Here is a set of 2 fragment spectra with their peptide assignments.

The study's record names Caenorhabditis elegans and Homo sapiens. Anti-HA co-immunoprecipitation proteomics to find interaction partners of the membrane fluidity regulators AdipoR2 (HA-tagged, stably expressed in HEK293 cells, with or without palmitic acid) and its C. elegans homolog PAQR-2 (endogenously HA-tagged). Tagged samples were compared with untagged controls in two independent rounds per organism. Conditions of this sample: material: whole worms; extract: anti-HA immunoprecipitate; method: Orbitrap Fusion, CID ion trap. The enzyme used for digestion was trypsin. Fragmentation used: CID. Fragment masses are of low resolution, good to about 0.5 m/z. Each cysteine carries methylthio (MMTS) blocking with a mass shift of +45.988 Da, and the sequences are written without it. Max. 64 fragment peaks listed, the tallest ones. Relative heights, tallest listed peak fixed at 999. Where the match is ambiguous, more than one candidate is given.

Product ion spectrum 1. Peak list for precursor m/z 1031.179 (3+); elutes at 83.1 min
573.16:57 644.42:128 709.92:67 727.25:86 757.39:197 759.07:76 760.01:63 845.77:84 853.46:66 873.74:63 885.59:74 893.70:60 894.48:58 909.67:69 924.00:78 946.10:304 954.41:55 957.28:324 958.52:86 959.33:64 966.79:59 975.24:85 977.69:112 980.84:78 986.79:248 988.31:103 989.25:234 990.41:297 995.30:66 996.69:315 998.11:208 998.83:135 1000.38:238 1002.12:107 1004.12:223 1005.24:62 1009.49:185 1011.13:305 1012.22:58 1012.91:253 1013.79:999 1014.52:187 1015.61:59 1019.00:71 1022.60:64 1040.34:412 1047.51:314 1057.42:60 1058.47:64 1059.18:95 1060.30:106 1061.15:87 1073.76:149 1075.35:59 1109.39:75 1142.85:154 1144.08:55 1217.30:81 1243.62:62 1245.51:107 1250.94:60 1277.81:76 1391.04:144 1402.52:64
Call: VLVDM(+15.99)SM(+15.99)TQDHEVGDGTTSVTVLAAELLK
Confidence in the match: very likely
Modified residues: oxidation on M5 and oxidation on M7
Matched intensity: 20%
Cleavages seen: 11 of 28
From protein: T-complex protein 1 subunit beta (cct-2, P47207)
Protein positions: 80-108
Organism: Caenorhabditis elegans
Annotated peaks:
573.16: y5
644.42: y6
709.92: b12²⁺
757.39: y7
845.77: b15²⁺
873.74: b16²⁺
957.28: y9
975.24: b18²⁺
998.11: y28³⁺
1009.49: b19-H2O²⁺ or a9
1059.18: b20-H2O²⁺
1142.85: y22²⁺
1391.04: y26²⁺

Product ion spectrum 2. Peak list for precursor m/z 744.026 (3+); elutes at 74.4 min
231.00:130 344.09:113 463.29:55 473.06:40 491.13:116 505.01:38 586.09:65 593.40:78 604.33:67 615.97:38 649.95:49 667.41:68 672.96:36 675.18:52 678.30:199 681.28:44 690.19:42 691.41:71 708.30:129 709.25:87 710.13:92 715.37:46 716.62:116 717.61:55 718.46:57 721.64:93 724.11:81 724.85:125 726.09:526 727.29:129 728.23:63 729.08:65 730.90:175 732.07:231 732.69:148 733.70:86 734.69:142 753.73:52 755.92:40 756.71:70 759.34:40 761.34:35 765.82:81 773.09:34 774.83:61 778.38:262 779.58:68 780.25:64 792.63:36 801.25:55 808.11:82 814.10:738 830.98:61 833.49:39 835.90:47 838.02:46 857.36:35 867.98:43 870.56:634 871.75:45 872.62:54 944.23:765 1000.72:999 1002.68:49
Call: TELFIAAEGIHTGQFVYCGK
Confidence in the match: near certain
Modified residues: only the fixed ones
Matched intensity: 59%
Cleavages seen: 9 of 19
From protein: Large ribosomal subunit protein uL2 (RPL8, P62917)
Protein positions: 73-92
Organism: Homo sapiens
Annotated peaks:
231.00: b2
344.09: b3
491.13: b4
593.40: y10²⁺
604.33: b5
649.95: y11²⁺
675.18: b6
678.30: y12²⁺
726.09: b14-H2O²⁺
734.69: b14²⁺
778.38: y14²⁺
814.10: y15²⁺
857.36: b8-H2O
870.56: y16²⁺
944.23: y17²⁺
1000.72: y18²⁺